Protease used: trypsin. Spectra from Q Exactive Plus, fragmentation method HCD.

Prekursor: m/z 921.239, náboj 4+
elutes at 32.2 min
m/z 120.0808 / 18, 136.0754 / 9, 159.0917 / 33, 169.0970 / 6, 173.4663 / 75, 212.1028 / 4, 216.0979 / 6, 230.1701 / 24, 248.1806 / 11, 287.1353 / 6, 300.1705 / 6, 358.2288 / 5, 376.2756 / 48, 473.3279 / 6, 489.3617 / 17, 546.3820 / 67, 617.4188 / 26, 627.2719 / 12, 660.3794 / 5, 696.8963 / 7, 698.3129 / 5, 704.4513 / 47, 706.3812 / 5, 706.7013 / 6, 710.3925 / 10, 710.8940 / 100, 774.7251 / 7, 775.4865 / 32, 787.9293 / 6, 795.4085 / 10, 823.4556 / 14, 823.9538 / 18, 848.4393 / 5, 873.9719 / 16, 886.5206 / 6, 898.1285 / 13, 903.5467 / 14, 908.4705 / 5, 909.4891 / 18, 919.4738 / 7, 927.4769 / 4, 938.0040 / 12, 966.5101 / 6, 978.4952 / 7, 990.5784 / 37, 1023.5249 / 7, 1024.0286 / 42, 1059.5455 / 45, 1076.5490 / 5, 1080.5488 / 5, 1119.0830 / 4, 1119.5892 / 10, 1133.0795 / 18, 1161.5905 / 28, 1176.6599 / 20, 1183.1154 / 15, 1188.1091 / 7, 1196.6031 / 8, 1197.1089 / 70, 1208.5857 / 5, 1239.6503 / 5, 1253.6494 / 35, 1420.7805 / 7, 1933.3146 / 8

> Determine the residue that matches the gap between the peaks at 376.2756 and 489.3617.
Gap of 113.0861 observed, consistent with residue mass 113.0841 for leucine or isoleucine (L/I).

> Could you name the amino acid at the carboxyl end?
Lysine, i.e. K.

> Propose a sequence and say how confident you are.
(+229.16)-QSTASSGAGSK(+229.16)PGATAGGDAFGALWSQASAGLK(+229.16) (secure, 99%)

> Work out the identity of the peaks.
710.8940 (b11++), 1197.1089 (b23++), 546.3820 (y3), 376.2756 (y1), 704.4513 (y5), 1059.5455 (b20++), 1024.0286 (b19++), 990.5784 (y8), 1253.6494 (b24++), 159.0917 (Imm-W), 775.4865 (y6), 1161.5905 (b22++), 617.4188 (y4), 230.1701 (cleaved tag), 1176.6599 (y9), 120.0808 (Imm-F), 909.4891 (b16++), 1133.0795 (b21++), 823.9538 (b14++ isotope), 489.3617 (y2), 873.9719 (b15++), 903.5467 (y7), 823.4556 (b14++), 938.0040 (b17++), 1420.7805 (b11), 1188.1091 (b23-H2O++), 919.4738 (b8), 216.0979 (SQ internal), 966.5101 (b18++), 886.5206 (y7-NH3), 300.1705 (LW internal), 787.9293 (b13++), 287.1353 (SQA internal), 358.2288 (b1), 848.4393 (b7)

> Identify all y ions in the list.
y1, y2, y3, y4, y5, y6, y7, y8 and y9.

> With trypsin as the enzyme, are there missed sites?
No site was missed.